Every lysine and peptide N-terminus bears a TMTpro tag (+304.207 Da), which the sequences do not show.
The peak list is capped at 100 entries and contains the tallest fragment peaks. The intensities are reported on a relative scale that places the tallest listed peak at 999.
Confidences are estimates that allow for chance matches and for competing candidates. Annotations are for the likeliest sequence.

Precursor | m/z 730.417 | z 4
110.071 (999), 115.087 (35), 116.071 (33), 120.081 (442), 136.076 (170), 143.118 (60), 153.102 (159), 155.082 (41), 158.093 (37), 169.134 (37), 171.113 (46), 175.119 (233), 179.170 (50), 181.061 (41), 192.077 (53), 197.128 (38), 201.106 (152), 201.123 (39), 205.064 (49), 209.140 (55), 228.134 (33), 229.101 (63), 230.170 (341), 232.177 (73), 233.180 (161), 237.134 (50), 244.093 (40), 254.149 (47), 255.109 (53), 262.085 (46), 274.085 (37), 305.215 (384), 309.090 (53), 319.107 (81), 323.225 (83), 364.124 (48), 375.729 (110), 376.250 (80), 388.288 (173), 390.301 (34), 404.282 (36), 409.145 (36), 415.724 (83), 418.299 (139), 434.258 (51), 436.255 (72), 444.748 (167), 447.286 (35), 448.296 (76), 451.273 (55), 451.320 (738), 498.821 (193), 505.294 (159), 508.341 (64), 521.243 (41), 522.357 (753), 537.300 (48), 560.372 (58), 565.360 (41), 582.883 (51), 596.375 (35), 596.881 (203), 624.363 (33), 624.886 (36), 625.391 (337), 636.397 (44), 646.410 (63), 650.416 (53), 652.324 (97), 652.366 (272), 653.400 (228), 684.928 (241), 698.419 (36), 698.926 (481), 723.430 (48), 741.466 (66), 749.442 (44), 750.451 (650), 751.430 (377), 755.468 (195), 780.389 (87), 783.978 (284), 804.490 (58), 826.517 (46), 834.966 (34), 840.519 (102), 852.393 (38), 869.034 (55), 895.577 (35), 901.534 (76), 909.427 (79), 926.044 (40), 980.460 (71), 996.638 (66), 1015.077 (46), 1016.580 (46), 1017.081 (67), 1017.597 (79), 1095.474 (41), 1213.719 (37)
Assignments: imm F (120.081), int IG-CO (143.118), int PV-CO (169.134), int IG (171.113), int PV (197.128), int PM-CO (201.106), int M[+15.9949]G (205.064), int GLG (228.134), int PM (229.101), int PVG (254.149), int NM[+15.9949] (262.085), cleaved tag (305.215), int GNM[+15.9949] (319.107), y(4) 2+ (375.729), b(1) (376.250), b(3) 2+ (448.296), y(1) (451.320), b(4) 2+ (498.821), y(2) (522.357), b(6) 2+ (596.881), b(7) 2+ (625.391), y(3) (653.400), b(8) 2+ (698.926), y(4) (750.451), b(9) 2+ (755.468), b(10) 2+ (783.978), b(11) 2+ (840.519), b(12) 2+ (869.034), b(3) (895.577), b(13) 2+ (926.044), b(4) (996.638)
Suggested sequence: ASKTPVGFIGLGNM[+15.9949]GNPMAK - 99%
Elemental formula: C111[13C]21H219N27[15N]6O35S2 | Calculated mass: 2917.6339 Da | Intensity explained: 49% | Backbone bonds with an ion: 15 of 19 | From protein: 3-hydroxyisobutyrate dehydrogenase, mitochondrial (HIBADH, P31937) | Location: 37-56 | Organism: Homo sapiens | Cleavage: one end was not made by the enzyme

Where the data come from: The sample was taken from Homo sapiens. The sample: strain: LNCaP; material: nuclear lysate. For digestion, trypsin was used. The measurements used Orbitrap Exploris 480 as the mass spectrometer and HCD for fragmentation.